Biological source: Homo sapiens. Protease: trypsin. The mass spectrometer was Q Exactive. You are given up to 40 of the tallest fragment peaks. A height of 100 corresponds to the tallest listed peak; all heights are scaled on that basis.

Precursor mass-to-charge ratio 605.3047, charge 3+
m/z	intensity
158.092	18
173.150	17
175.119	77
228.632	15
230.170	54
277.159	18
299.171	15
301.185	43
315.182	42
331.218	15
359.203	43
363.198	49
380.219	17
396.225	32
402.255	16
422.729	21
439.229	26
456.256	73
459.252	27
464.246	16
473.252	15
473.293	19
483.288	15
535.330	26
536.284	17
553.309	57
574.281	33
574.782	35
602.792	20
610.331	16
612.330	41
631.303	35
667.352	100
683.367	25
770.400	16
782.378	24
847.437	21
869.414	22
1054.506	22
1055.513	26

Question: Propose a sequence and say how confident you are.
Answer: [TMT6plex]-RGGEASGTSDGGPPPSR
Confidence in the match: 99%
Not ruled out: -

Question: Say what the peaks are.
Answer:
175.119  y1
359.203  y3
456.256  y4
228.632  y4^2+
553.309  y5
277.159  y5^2+
610.331  y6
667.352  y7
782.378  y8
869.414  y9
315.182  b4^2+
422.729  b7^2+
473.252  b8^2+
574.281  b10^2+
602.792  b11^2+
631.303  b12^2+
158.092  y1-NH3
439.229  y4-NH3
536.284  y5-NH3
483.288  b3-NH3
612.330  b4-NH3
683.367  b5-NH3
770.400  b6-NH3
464.246  b8-H2O^2+
230.170  cleaved tag
574.782  b10^2+ 13C

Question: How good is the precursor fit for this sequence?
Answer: Computed m/z 605.3045, giving +0.3 ppm error.

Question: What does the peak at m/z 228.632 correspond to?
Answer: Identity of m/z 228.632: y4^2+ - the last 4 residues (PPSR), charge 2+.

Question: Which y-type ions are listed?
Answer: y1, y3, y4, y5, y6, y7, y8 and y9.